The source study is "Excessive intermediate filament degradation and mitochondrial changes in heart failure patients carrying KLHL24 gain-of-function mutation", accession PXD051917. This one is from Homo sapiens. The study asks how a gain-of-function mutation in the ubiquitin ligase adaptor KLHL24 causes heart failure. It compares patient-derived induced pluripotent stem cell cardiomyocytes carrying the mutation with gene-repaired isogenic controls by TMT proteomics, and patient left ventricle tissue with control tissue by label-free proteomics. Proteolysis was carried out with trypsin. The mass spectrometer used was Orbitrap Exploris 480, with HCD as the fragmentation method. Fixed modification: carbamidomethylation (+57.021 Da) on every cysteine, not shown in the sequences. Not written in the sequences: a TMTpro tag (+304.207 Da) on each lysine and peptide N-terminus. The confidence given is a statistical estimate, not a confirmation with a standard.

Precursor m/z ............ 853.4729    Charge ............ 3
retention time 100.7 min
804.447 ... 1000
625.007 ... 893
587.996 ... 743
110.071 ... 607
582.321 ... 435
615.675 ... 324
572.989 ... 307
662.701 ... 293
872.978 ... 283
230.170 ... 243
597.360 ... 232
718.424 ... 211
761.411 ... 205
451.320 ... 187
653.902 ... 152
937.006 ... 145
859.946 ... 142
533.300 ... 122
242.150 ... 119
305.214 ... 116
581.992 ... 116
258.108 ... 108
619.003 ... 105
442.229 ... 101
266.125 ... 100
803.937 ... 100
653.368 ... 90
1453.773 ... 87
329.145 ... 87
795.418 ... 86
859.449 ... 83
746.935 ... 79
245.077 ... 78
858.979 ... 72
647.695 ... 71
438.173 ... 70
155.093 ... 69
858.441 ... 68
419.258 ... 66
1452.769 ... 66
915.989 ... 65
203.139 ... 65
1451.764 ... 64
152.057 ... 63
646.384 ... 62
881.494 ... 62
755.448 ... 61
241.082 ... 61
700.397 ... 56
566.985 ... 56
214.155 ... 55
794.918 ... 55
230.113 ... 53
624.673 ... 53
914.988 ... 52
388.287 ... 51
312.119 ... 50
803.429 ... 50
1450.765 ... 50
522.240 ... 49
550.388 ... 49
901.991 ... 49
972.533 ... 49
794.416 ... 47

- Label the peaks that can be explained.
  203.139 y2, 419.258 b1, 533.300 b2, 646.384 b3, 761.411 b4, 597.360 b5++, 653.902 b6++, 718.424 b7++, 746.935 b8++, 804.447 b9++, 872.978 b10++, 937.006 b11++, 442.229 y4-H2O, 329.145 int(QEA), 438.173 int(GDHQ), 110.071 H immonium, 305.214 tag ion

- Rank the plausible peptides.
  NNIDKLEGDHQLIQEAL
Match confidence: near certain
Alternatives: none

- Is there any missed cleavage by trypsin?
  1 found, after K5.

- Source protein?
  Alpha-actinin-2 (ACTN2, P35609), residues 690 to 706.

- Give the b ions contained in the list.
  b1, b2, b3, b4, b5, b6, b7, b8, b9, b10 and b11.

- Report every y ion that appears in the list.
  y2.